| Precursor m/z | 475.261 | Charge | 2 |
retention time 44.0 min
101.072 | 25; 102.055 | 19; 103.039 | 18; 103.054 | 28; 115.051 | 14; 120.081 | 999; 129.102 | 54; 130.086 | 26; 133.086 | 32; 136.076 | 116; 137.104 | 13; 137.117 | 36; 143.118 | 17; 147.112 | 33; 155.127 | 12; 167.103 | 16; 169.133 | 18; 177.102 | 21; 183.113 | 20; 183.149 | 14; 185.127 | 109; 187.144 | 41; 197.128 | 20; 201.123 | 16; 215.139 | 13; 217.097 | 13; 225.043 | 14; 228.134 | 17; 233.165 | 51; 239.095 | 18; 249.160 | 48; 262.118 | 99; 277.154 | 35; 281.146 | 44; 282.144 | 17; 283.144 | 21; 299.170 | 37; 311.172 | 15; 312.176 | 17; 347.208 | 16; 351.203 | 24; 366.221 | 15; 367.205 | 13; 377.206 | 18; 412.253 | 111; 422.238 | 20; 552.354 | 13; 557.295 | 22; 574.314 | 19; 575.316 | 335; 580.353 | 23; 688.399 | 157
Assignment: GGFLYLNR(+10.01)
Match confidence: 99%
PTMs: a heavy SILAC label on R8; Theoretical neutral mass: 948.5057 Da; Share of listed intensity explained: 71%; Cleavages seen: 6 of 7; Protein: Tyrosine-protein kinase BAZ1B (BAZ1B, Q9UIG0); Taxon: Homo sapiens
Marked peaks:
101.072 | 25 (none); 102.055 | 19 (none); 103.039 | 18 (none); 103.054 | 28 (none); 115.051 | 14 (b(2)); 120.081 | 999 (imm(F)); 129.102 | 54 (none); 130.086 | 26 (none); 133.086 | 32 (none); 136.076 | 116 (imm(Y)); 137.104 | 13 (none); 137.117 | 36 (none); 143.118 | 17 (none); 147.112 | 33 (none); 155.127 | 12 (none); 167.103 | 16 (none); 169.133 | 18 (none); 177.102 | 21 (none); 183.113 | 20 (none); 183.149 | 14 (none); 185.127 | 109 (y(1)); 187.144 | 41 (none); 197.128 | 20 (none); 201.123 | 16 (none); 215.139 | 13 (none); 217.097 | 13 (none); 225.043 | 14 (none); 228.134 | 17 (int LN); 233.165 | 51 (none); 239.095 | 18 (none); 249.160 | 48 (int LY-CO); 262.118 | 99 (b(3)); 277.154 | 35 (int LY); 281.146 | 44 (none); 282.144 | 17 (y(2)-NH3); 283.144 | 21 (none); 299.170 | 37 (y(2)); 311.172 | 15 (none); 312.176 | 17 (none); 347.208 | 16 (none); 351.203 | 24 (none); 366.221 | 15 (none); 367.205 | 13 (none); 377.206 | 18 (none); 412.253 | 111 (y(3)); 422.238 | 20 (none); 552.354 | 13 (none); 557.295 | 22 (none); 574.314 | 19 (none); 575.316 | 335 (y(4)); 580.353 | 23 (none); 688.399 | 157 (y(5))

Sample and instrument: The sample material stems from Homo sapiens. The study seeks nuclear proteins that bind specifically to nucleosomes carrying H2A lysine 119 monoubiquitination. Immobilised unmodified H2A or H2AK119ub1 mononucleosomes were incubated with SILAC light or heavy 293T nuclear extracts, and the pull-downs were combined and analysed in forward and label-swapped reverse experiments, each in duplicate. Sample details: strain: HEK293T; material: nuclear extract pull-down; extract: mononucleosome pull-down, in-gel digest; bait: H2AK119ub1 mononucleosome and unmodified H2A mononucleosome mixed. The proteins were cleaved with trypsin. Run on Q Exactive, fragmented with HCD.